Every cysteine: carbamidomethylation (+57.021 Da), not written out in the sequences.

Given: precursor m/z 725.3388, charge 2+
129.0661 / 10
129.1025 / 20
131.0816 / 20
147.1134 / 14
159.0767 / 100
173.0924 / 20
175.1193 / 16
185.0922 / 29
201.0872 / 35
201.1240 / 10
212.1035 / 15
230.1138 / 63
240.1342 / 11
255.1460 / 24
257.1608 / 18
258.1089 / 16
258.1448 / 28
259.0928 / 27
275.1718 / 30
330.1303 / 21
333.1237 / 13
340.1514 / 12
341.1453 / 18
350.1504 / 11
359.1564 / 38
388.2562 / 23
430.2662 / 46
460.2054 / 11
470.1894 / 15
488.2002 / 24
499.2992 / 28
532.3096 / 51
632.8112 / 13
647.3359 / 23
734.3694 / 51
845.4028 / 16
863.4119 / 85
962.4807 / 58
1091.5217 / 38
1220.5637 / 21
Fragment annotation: 147.1134 is y_1 +K; 275.1718 is y_2 +Q; 388.2562 is y_3 +L; 532.3096 is y_5 +GS; 647.3359 is y_6 +N[+0.9840]; 734.3694 is y_7 +S; 863.4119 is y_8 +E; 962.4807 is y_9 +V; 1091.5217 is y_10 +E; 1220.5637 is y_11 +E; 159.0767 is b_2 +TG; 230.1138 is b_3 +A; 359.1564 is b_4 +E; 488.2002 is b_5 +E; 129.1025 is y_1-H2O; 257.1608 is y_2-H2O; 258.1448 is y_2-NH3; 845.4028 is y_8-H2O; 212.1035 is b_3-H2O; 341.1453 is b_4-H2O; 470.1894 is b_5-H2O; 131.0816 is a_2; 460.2054 is a_5; 129.0661 is GA internal; 173.0924 is AE-CO internal; 201.0872 is AE internal; 201.1240 is SL internal; 258.1089 is GAE internal; 259.0928 is EE internal; 330.1303 is AEE internal
Proposed peptide: TGAEEVESN[+0.9840]GSLQK (confidence 99%)
Modifications: deamidation on N9
Elemental formula: C58H96N16O27
Matched intensity: 82%
Taxon: Homo sapiens
Observed mass: 1448.663 Da
Order not shown by the fragments: T1-G2, G10-S11

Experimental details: The biological material was derived from Homo sapiens. Conditions of this sample: clinical group: histologically normal; time: adult; material: monocytes; extract: basic reversed-phase peptide fractionation; method: basic reversed-phase fractionation, LTQ Orbitrap Elite; fraction: 02. Spectra were acquired by HCD fragmentation.